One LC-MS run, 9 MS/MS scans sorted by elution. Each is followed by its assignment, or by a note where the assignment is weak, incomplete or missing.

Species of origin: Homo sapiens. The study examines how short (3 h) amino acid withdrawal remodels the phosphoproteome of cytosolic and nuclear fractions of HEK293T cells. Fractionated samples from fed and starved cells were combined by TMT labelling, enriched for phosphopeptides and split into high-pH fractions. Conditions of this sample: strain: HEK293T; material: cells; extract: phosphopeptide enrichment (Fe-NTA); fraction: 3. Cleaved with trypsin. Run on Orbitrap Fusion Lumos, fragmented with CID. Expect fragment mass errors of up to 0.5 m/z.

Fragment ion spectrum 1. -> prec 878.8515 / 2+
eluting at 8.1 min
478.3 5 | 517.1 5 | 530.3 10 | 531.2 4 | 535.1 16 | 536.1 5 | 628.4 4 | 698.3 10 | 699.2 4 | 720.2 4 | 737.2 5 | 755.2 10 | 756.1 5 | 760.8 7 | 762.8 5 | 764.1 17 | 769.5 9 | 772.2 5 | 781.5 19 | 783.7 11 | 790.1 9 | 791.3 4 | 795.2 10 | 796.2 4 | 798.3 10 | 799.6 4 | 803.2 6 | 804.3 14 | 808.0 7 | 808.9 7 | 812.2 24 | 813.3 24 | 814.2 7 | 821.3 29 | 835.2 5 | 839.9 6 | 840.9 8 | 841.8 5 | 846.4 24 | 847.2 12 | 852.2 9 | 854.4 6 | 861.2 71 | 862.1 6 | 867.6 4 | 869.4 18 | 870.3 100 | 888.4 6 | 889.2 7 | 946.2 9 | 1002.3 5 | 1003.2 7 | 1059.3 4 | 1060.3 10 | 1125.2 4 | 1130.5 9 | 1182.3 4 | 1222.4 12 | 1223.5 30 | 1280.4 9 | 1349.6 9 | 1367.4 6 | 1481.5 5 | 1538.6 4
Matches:
1) (tmt)-SSGS(ph)PYGGGYGSGGGSGG (more likely than not, 70%)
2) (tmt)-SS(ph)GSPYGGGYGSGGGSGG (less likely, 10%)
Peak annotations for the leading candidate:
mz,ion
517.1,y8-H2O
530.3,b4-H3PO4
531.2,b4-H3PO4 iso1
535.1,y8
536.1,y8 iso1
698.3,y9
699.2,y9 iso1
737.2,y10-H2O
755.2,y10
756.1,y10 iso1
812.2,y11
869.4,y12
888.4,b6
1002.3,b8
1059.3,b9
1222.4,b10

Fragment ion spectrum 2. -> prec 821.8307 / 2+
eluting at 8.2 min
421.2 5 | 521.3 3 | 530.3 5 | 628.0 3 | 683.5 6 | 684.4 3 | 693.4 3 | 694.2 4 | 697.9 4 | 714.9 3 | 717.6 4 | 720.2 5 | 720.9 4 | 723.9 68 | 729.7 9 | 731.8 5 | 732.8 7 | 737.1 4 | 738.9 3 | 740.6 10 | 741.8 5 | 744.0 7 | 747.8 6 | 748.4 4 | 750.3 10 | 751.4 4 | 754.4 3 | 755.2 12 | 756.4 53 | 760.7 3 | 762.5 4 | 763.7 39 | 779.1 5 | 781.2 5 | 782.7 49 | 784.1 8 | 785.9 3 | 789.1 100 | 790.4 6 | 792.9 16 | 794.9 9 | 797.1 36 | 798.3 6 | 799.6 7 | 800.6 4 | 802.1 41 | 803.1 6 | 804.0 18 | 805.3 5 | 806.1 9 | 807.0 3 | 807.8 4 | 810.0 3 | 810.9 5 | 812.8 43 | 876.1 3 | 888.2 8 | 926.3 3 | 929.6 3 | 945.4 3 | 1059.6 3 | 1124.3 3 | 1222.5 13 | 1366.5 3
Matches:
1) (tmt)-SSGS(ph)PYGGGYGSGGGS (about even, 60%)
2) (tmt)-SS(ph)GSPYGGGYGSGGGS (less likely, 5%)
Peak annotations for the leading candidate:
mz,ion
421.2,y6
530.3,b4-H3PO4
628.0,b4
755.2,y10
790.4,b6-H3PO4
812.8,p-H2O++
888.2,b6
945.4,b7
1124.3,b10-H3PO4
1222.5,b10
1366.5,b12

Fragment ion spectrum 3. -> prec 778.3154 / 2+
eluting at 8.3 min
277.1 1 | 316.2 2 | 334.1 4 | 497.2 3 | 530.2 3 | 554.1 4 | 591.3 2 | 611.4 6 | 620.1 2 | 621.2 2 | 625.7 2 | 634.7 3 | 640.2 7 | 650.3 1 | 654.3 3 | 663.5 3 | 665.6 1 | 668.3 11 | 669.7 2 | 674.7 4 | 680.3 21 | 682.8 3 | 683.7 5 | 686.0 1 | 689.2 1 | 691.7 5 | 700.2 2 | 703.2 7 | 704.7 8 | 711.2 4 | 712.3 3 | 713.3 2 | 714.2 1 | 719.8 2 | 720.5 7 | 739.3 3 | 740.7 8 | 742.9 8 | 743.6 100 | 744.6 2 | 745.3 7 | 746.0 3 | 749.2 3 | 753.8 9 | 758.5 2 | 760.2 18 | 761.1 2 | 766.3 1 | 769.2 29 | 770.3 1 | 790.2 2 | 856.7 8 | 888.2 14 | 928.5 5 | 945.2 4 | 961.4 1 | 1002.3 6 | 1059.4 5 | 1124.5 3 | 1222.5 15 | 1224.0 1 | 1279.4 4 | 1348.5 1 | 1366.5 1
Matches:
1) (tmt)-SSGS(ph)PYGGGYGSGGG (highly likely, 85%)
2) (tmt)-SS(ph)GSPYGGGYGSGGG (less likely, 10%)
Peak annotations for the leading candidate:
mz,ion
277.1,y4
316.2,y5-H2O
334.1,y5
497.2,y6
530.2,b4-H3PO4
554.1,y7
668.3,y9
769.2,p-H2O++
888.2,b6
928.5,y11
945.2,b7
961.4,b9-H3PO4
1002.3,b8
1059.4,b9
1124.5,b10-H3PO4
1222.5,b10
1279.4,b11

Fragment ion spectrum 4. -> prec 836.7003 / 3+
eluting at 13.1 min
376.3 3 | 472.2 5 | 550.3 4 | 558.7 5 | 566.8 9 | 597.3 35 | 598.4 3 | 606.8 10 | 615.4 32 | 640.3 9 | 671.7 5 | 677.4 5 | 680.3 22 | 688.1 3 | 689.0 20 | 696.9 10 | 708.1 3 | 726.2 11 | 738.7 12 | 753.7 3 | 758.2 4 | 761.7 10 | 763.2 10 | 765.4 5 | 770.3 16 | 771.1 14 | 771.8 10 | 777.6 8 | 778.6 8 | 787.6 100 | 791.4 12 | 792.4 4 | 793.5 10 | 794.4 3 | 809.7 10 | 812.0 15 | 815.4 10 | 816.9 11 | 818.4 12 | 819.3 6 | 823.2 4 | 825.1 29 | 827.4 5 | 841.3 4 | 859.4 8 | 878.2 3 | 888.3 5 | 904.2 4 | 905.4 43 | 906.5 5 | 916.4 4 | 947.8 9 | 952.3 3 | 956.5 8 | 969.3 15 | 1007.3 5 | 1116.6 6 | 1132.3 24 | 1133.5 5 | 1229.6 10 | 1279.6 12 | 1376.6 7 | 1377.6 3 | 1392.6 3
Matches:
1) (tmt)-TTSSANNPNLM(ox)YQDEC(triox)DRR (highly likely, 85%)
Peak annotations:
mz,ion
558.7,b9++
566.8,y8++
597.3,y4
598.4,y4 iso1
615.4,b10++
640.3,y9++
677.4,b5
689.0,b11++
696.9,y10++
726.2,y5
753.7,y11++
770.3,b12++
791.4,b6
792.4,b6 iso1
793.5,y12-H2O++
823.2,y6-H2O
841.3,y6
859.4,y13++
905.4,b7
906.5,b7 iso1
916.4,y14++
956.5,b15++
969.3,y7
1116.6,b9
1132.3,y8
1133.5,y8 iso1
1229.6,b10
1279.6,y9
1376.6,b11
1377.6,b11 iso1
1392.6,y10

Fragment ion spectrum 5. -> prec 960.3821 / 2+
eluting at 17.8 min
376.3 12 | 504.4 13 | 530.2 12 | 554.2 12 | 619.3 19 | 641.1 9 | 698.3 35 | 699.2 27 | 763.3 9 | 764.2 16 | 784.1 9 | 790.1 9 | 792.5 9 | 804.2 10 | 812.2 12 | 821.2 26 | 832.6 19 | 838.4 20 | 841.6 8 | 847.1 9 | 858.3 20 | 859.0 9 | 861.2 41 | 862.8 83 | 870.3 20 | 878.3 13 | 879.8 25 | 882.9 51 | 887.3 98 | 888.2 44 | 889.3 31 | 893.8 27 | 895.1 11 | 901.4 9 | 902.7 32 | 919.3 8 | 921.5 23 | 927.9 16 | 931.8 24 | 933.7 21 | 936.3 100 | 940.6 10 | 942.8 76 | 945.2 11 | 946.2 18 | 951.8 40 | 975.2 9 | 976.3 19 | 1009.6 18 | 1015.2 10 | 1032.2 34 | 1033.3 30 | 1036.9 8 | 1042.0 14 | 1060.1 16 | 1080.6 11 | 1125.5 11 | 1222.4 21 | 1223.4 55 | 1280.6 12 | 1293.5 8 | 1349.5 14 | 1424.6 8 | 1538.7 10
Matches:
1) (tmt)-SSGS(ph)PYGGGYGSGGGSGGY (more likely than not, 75%)
2) (tmt)-SS(ph)GSPYGGGYGSGGGSGGY (less likely, 10%)
Peak annotations for the leading candidate:
mz,ion
376.3,a2
530.2,b4-H3PO4
554.2,y7
641.1,y8
698.3,y9
861.2,y10
870.3,b6-H2O
945.2,b7
975.2,y12
1032.2,y13
1222.4,b10

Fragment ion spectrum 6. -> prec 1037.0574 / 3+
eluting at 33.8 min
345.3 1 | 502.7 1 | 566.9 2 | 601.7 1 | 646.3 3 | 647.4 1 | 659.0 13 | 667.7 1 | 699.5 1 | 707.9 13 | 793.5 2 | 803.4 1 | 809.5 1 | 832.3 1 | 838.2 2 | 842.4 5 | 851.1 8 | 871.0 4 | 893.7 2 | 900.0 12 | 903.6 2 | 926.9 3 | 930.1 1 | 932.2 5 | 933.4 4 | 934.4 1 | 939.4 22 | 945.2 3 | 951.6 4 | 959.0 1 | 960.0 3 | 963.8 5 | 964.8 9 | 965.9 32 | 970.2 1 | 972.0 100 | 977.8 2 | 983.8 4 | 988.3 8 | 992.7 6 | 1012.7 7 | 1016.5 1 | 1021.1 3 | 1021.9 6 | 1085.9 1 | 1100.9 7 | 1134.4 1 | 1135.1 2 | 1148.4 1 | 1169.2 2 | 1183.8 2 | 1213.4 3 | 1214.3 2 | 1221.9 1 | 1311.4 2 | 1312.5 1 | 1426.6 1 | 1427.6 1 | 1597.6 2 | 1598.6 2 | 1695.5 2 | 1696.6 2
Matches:
1) (tmt)-DWDK(tmt)ES(ph)DGPDDS(ph)RPESASDS(ph)DT (less likely, 20%)
2) (tmt)-DWDK(tmt)ES(ph)DGPDDS(ph)RPESAS(ph)DSDT (less likely, 15%)
3) (tmt)-DWDK(tmt)ES(ph)DGPDDSRPES(ph)ASDS(ph)DT (less likely, 15%)
4) (tmt)-DWDK(tmt)ES(ph)DGPDDSRPES(ph)AS(ph)DSDT (less likely, 10%)
Peak annotations for the leading candidate:
mz,ion
566.9,b5++
646.3,b3
647.4,b3 iso1
659.0,b7-H3PO4++
707.9,b7++ or b14-H3PO4+++
842.4,b10++
851.1,b11-H3PO4++
871.0,b19-H3PO4+++
900.0,b11++
903.6,b19+++
964.8,b21-H3PO4+++
988.3,y9
1012.7,b13-H3PO4++
1100.9,b14-H2O++
1213.4,y11-H3PO4
1214.3,y11-H3PO4 iso1
1311.4,y11
1312.5,y11 iso1
1597.6,y15-H3PO4
1598.6,y15-H3PO4 iso1
1695.5,y15
1696.6,y15 iso1

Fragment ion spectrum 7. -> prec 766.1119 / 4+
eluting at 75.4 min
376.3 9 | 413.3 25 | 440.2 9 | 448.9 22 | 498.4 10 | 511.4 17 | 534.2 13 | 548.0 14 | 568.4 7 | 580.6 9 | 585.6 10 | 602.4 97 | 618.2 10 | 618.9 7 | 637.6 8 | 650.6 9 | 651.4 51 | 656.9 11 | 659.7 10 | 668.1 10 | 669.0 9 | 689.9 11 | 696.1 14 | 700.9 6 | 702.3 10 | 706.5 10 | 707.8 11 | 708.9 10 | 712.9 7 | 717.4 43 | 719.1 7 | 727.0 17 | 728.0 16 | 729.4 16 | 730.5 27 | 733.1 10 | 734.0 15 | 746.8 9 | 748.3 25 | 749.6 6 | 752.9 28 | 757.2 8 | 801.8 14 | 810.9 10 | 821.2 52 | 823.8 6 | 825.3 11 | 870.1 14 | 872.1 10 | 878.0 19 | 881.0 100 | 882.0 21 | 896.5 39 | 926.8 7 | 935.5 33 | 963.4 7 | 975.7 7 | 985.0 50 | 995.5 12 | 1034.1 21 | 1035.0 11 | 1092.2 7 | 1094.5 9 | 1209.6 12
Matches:
1) (tmt)-PLAGQEAVVDLHADDSRIS(ph)EDETER (more likely than not, 70%)
2) (tmt)-PLAGQEAVVDLHADDS(ph)RISEDETER (less likely, 15%)
3) (tmt)-PLAGQEAVVDLHADDSRISEDET(ph)ER (less likely, 10%)
Peak annotations for the leading candidate:
mz,ion
440.2,b2
511.4,b3
534.2,y4
568.4,b4
602.4,y10-H3PO4++
651.4,y10++
706.5,b18+++
717.4,y12-H3PO4++
730.5,b12++
752.9,y13-H3PO4++
801.8,y13++
821.2,y14-H3PO4++
823.8,b14++
825.3,b6
872.1,b15-H2O++
878.0,y15-H3PO4++
881.0,b15++
896.5,b7
926.8,y15++
935.5,y16-H3PO4++
963.4,b24+++
995.5,b8
1034.1,y17++
1094.5,b9
1209.6,b10

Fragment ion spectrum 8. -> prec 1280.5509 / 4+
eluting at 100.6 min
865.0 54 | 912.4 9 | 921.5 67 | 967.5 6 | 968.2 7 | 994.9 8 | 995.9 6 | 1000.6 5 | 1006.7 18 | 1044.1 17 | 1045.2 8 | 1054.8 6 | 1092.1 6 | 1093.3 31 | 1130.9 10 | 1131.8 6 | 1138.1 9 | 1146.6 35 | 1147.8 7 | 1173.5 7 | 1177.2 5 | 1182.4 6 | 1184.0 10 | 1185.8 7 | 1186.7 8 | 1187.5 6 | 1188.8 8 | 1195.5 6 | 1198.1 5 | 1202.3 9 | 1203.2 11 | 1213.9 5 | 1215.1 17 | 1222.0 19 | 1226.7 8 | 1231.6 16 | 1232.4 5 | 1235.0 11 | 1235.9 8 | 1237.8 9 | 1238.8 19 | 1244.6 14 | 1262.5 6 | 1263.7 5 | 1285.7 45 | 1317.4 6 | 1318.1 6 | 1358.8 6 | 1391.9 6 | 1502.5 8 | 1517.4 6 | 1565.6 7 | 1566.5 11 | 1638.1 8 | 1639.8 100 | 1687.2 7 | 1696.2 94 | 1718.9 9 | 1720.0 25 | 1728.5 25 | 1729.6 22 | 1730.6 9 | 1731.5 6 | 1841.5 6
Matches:
1) (tmt)-VPSISTETEEEEVK(tmt)EEETETS(ph)DLFLPDDDDEDEDEYESR picked at isotope +1 (less likely, 30%)
2) (tmt)-VPSISTETEEEEVK(tmt)EEETET(ph)SDLFLPDDDDEDEDEYESR picked at isotope +1 (less likely, 15%)
3) (tmt)-VPSISTETEEEEVK(tmt)EEET(ph)ETSDLFLPDDDDEDEDEYESR picked at isotope +1 (less likely, 10%)
Peak annotations for the leading candidate:
mz,ion
865.0,y14++
921.5,y15++
994.9,y16++
1138.1,b16++
1173.5,b9
1502.5,y25-H3PO4++
1565.6,b23++
1639.8,b24++
1696.2,b25++
1728.5,y14
1729.6,y14 iso1
1841.5,y15

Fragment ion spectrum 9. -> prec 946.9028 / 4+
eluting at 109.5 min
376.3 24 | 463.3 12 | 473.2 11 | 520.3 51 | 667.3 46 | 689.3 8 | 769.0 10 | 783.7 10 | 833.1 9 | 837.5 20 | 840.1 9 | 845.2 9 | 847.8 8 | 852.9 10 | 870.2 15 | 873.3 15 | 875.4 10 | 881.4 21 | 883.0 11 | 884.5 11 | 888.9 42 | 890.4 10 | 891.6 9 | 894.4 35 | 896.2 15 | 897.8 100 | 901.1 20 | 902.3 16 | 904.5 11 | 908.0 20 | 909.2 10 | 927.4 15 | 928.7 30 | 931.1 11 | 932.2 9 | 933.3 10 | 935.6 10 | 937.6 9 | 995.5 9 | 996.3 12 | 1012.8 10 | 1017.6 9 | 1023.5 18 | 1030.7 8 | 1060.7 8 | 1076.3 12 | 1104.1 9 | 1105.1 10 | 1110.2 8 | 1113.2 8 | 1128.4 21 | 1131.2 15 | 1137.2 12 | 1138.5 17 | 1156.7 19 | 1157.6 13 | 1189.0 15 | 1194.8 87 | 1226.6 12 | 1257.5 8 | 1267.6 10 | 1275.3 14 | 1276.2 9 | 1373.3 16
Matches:
1) (tmt)-DDNDEEEEDIDFFEDIDSDEDEGGLFGSK(tmt) picked at isotope +1 (highly likely, 85%)
Peak annotations:
mz,ion
376.3,y1
463.3,y2
520.3,y3
667.3,y4
689.3,b4
837.5,y6
894.4,y7
1023.5,y8
1076.3,b7
1138.5,y9
1267.6,y10